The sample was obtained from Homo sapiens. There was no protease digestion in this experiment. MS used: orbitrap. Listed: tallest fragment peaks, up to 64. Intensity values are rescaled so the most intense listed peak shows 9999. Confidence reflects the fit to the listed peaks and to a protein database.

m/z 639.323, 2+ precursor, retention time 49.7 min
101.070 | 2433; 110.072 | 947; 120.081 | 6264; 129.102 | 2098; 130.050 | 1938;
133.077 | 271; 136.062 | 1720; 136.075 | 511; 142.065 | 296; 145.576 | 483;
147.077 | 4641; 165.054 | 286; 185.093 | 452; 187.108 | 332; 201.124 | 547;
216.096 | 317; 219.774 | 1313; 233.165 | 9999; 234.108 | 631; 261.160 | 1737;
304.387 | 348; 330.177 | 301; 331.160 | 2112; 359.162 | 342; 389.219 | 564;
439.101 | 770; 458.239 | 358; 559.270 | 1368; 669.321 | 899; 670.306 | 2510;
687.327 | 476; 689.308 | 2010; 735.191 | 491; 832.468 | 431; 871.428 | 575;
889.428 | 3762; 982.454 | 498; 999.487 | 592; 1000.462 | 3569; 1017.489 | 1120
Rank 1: FIQSLKDDPSQ
Match probability: 99%
Runners-up: none
Modifications: none
Formula: C56H88N14O20
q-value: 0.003
Species: Staphylococcus aureus
Residues the ladder does not order: F1-I2, S4-L5, K6-D7
Assigned peaks: 233.165 a2 | 120.081 immonium F | 147.077 y1 | 889.428 y8 | 1000.462 y9-NH3 | 101.070 immonium Q | 331.160 y3 | 689.308 y6 | 130.050 y1-NH3 | 261.160 b2 | 1017.489 y9 | 234.108 y2 | 999.487 y9-H2O | 871.428 y8-H2O | 389.219 b3 | 201.124 internal-SL | 185.093 internal-PS | 832.468 b7 | 458.239 b4-H2O | 216.096 y2-H2O